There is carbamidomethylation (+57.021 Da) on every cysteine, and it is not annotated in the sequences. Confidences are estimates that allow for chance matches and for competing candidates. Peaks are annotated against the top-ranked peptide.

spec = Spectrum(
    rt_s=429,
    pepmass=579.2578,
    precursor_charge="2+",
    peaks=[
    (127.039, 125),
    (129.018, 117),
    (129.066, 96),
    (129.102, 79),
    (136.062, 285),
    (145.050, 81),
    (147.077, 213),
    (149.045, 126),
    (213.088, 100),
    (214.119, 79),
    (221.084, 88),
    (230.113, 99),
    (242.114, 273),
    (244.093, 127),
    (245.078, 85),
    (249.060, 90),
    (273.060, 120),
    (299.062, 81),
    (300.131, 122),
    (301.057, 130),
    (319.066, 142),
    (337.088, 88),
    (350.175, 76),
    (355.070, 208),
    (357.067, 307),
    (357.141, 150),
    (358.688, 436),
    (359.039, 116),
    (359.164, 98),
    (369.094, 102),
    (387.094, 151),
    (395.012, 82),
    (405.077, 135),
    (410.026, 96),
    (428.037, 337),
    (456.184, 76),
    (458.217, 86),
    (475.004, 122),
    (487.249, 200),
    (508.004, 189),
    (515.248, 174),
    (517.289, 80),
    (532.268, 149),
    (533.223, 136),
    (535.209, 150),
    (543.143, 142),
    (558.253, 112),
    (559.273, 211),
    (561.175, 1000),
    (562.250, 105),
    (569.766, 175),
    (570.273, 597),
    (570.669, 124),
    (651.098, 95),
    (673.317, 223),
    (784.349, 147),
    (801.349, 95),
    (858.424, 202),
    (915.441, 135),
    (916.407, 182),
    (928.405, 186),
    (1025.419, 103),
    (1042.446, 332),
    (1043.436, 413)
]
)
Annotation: 230.113 (y2); 487.249 (y4); 673.317 (y6); 916.407 (y8); 242.114 (b2); 357.141 (b3); 928.405 (b8); 1042.446 (b9); 213.088 (y2-NH3); 784.349 (y7-NH3); 1025.419 (b9-NH3); 214.119 (a2)
Peptide call: [Acetyl]-AQDQGEKENP [99%]
Bonds covered: 6 of 9
Organism: Homo sapiens
Observed mass: 1156.501 Da
Residues the ladder does not order: A1-Q2, G5-E6, K7-E8

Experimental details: In terms of species, the sample is from Homo sapiens. Sample details: strain: A375; material: melanoma cells; genotype: wild type; extract: MHC class I immunopeptides (mild acid elution); method: Orbitrap Astral, data dependent acquisition. Proteolytic digestion was not part of the sample preparation. Tandem mass spectra were obtained by HCD.